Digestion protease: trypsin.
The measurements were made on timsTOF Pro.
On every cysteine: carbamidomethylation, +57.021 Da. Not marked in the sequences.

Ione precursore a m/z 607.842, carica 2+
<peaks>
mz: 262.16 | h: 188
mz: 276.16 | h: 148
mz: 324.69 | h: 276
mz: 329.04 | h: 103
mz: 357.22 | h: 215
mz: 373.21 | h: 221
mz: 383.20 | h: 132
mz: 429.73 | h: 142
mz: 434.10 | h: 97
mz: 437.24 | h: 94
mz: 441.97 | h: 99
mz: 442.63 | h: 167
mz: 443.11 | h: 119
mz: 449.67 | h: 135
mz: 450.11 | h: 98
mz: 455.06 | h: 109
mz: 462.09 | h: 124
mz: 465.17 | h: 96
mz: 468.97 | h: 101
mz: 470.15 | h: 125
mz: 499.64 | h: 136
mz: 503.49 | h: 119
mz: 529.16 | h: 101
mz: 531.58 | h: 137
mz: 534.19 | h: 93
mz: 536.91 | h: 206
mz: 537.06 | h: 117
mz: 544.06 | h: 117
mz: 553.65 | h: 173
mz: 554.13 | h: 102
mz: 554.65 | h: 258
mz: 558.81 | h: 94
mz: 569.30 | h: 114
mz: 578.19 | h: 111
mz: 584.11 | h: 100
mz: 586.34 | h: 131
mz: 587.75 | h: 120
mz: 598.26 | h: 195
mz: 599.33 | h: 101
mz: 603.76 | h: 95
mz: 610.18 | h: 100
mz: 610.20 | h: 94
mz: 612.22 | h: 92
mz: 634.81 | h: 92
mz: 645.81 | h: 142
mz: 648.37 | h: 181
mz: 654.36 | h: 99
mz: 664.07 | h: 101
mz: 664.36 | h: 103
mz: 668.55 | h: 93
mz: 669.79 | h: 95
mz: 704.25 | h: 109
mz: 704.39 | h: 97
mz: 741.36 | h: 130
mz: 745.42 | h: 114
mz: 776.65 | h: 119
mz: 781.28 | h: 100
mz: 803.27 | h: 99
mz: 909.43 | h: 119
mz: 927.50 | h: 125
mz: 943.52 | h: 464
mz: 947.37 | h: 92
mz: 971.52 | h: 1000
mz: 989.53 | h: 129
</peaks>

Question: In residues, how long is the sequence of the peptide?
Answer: 11 residues in total.

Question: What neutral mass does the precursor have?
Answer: 1213.669 Da, from (m/z − 1.00728) × 2.

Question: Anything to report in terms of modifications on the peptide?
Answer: Nope.

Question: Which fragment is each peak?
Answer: 373.21 y(3) +EPK, 664.36 y(6) +PPP, 429.73 y(8)²⁺ +PP, 357.22 b(3) +VTR, 276.16 b(5)²⁺ +PP, 648.37 b(6) +P, 324.69 b(6)²⁺, 745.42 b(7) +P, 971.52 b(9) +PE, 437.24 b(4)-NH3, 943.52 a(9), 599.33 prec-NH3²⁺

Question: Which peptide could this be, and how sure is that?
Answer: VTRPPPPPEPK (probable, 95%)

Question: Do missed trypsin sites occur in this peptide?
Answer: Count: 0.